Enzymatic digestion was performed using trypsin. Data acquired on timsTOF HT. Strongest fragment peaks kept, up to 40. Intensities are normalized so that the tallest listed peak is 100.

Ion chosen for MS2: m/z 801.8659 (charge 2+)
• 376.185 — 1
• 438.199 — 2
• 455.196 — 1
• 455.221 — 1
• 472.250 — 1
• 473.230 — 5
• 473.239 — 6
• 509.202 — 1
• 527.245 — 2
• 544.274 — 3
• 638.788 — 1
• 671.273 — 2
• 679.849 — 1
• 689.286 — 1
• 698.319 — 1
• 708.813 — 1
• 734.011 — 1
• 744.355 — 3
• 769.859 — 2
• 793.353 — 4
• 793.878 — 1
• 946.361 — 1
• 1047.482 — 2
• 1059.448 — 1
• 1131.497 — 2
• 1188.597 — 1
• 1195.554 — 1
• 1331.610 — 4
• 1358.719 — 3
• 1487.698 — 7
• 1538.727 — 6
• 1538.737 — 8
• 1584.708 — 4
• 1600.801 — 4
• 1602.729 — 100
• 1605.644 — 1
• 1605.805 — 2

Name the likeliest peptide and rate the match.
- DGVHFDQM[Oxidation]IAPDNK	0.99

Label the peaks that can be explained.
y3: 376.185
y4-H2O: 455.221
y4: 473.239
y5-NH3: 527.245
y5: 544.274
b6: 671.273
y13^2+: 744.355
p-NH3^2+: 793.353
y9: 1047.482
b9: 1059.448
y11: 1331.610
y13: 1487.698
p: 1602.729